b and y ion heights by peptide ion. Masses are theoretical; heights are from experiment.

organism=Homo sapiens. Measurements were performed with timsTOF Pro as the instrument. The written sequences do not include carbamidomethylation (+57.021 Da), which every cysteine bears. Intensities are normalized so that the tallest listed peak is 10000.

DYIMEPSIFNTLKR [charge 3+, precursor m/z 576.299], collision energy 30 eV
279.10|10000 b2
303.21|6118 y2
389.73|5410 y6 2+
392.18|4153 b3
416.30|7324 y3
446.27|5737 y7 2+
517.35|3716 y4
538.32|6504 y9 2+
602.84|6665 y10 2+
631.39|6665 y5
652.26|4700 b5
668.36|4590 y11 2+
724.90|3059 y12 2+
778.46|9233 y6
891.54|4810 y7
978.57|6938 y8
1075.63|3059 y9

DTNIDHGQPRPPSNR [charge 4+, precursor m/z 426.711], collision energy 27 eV
289.16|2888 y2
376.19|1777 y3
412.23|3000 y7 2+
473.25|4390 y4
476.26|7666 y8 2+
504.77|9668 y9 2+
570.30|3110 y5
573.30|10000 y10 2+
616.29|5444 b11 2+
630.81|5112 y11 2+
753.32|2834 b7
823.45|3777 y7
1008.53|4221 y9

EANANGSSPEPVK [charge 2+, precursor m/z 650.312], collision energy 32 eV
500.21|6162 b5
569.33|6978 y5
656.36|8374 y6
743.39|8374 y7
800.41|7095 y8
914.46|2441 y9
985.49|2094 y10
1054.44|10000 b11
1153.51|9653 b12

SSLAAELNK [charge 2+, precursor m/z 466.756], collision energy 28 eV
261.16|4333 y2
288.16|2106 b3
359.19|3313 b4
374.24|4087 y3
503.28|3745 y4
574.32|3313 y5
645.36|10000 y6
758.44|2260 y7
845.47|3745 y8

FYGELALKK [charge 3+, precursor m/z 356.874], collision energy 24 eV
368.16|7827 b3
388.29|4031 y3
459.33|10000 y4
701.46|6821 y6
758.48|4263 y7

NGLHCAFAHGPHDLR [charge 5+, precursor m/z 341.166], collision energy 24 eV
288.20|10000 y2
403.23|3977 y3
540.29|3464 y4
637.34|2441 y5
694.36|2717 y6
764.35|2401 b14 2+
831.42|2874 y7

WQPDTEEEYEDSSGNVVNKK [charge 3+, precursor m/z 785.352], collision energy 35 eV
315.15|4368 b2
389.25|1724 y3
423.25|4597 y8 2+
488.32|5688 y4
587.39|1954 y5
758.45|3218 y7
845.48|4941 y8
932.52|632 y9
971.93|4482 y17 2+
1020.46|10000 y18 2+
1047.54|1897 y10
1176.59|3333 y11
1178.46|4541 b9

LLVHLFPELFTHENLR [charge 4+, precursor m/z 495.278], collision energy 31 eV
288.20|6538 y2
402.25|3462 y3
458.74|7886 y7 2+
463.30|7500 b4
531.29|8174 y4
576.39|4231 b5
668.35|6826 y5
723.46|3076 b6
769.40|3557 y6
916.46|10000 y7
1029.55|1154 y8

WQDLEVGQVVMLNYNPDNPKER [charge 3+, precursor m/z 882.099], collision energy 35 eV
304.16|5449 y2
322.18|8862 y5 2+
430.17|6504 b3
485.24|7559 y8 2+
529.31|6343 y4
543.26|6099 b4
566.77|6099 y9 2+
643.35|2114 y5
672.30|1951 b5
680.34|5854 y11 2+
745.86|8047 y12 2+
758.38|3496 y6
771.37|4958 b6
795.39|732 y13 2+
855.43|5283 y7
937.46|10000 y16 2+
956.45|7397 b8
969.47|3171 y8
987.00|2439 y17 2+
1051.52|6992 y18 2+
1055.52|6831 b9
1108.06|4146 y19 2+
1132.54|4065 y9
1165.58|3496 y20 2+
1246.58|5366 y10
1589.77|4634 y13

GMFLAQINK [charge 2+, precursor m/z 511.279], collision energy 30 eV
261.16|4666 y2
336.14|1333 b3
374.24|6733 y3
502.30|6733 y4
520.26|1333 b5
573.34|7134 y5
648.32|2333 b6
686.42|10000 y6
833.49|2067 y7

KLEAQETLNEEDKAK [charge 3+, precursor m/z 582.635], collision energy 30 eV
242.19|1603 b2
285.67|1742 b5 2+
346.24|3396 y3
350.19|1830 b6 2+
371.23|1028 b3
400.71|2649 b7 2+
417.20|2003 y7 2+
442.27|3101 b4
461.27|3083 y4
473.75|958 y8 2+
524.27|1672 y9 2+
570.32|6235 b5
578.80|2213 b10 2+
588.79|1046 y10 2+
590.31|5298 y5
652.82|1725 y11 2+
688.34|1342 y12 2+
699.37|7002 b6
719.36|5469 y6
752.86|2561 y13 2+
800.40|3518 b14 2+
800.41|3660 b7
809.40|1533 y14 2+
833.40|10000 y7
913.50|1447 b8
946.48|4722 y8
1027.54|767 b9
1047.53|1708 y9
1156.58|767 b10
1176.57|732 y10

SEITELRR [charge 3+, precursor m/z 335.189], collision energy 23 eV
217.08|1073 b2
222.66|1825 y3 2+
287.18|999 y4 2+
331.22|925 y2
337.70|5205 y5 2+
394.24|10000 y6 2+
444.30|2281 y3
458.76|5586 y7 2+
573.35|3428 y4
674.39|3020 y5
787.48|284 y6

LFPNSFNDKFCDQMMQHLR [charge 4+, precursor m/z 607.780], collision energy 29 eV
261.16|5317 b2
288.20|3672 y2
342.68|5381 y5 2+
425.26|5190 y3
553.32|7656 y4
684.36|10000 y5
743.33|5317 b12 2+
815.40|3481 y6
861.88|4558 y13 2+
935.41|8735 y14 2+
935.43|7280 b8
943.46|1393 y7
978.93|6138 y15 2+
1035.95|3228 y16 2+
1058.49|3418 y8
1218.52|2025 y9